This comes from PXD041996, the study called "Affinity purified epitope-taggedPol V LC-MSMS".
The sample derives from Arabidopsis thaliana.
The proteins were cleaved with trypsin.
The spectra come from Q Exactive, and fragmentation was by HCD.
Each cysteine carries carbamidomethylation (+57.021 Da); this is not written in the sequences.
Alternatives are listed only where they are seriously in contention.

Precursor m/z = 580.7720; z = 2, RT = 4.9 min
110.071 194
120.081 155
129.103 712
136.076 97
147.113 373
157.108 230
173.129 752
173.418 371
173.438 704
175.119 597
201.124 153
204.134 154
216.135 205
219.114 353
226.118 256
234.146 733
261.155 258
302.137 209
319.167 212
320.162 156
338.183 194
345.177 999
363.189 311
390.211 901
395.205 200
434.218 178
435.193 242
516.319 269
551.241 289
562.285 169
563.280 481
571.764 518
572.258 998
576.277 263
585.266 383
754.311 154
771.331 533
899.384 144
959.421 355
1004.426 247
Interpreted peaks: y1 at 175.12, y4 at 390.21, y6 at 576.28, y10 at 1004.43, b5 at 585.27, b7 at 771.33, b9 at 899.38, y1-H2O at 157.11, b7-NH3 at 754.31, precursor-H2O²⁺ at 571.76, precursor-NH3²⁺ at 572.26
Top hit: RPSEDADGASR (prob. 99%)
Mods: none
Elemental formula: C44H73N17O20
Theoretical neutral mass: 1159.5218 Da
Precursor error: +6.6 ppm
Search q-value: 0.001
Protein's organism: Arabidopsis thaliana
Precursor neutral mass: 1159.529 Da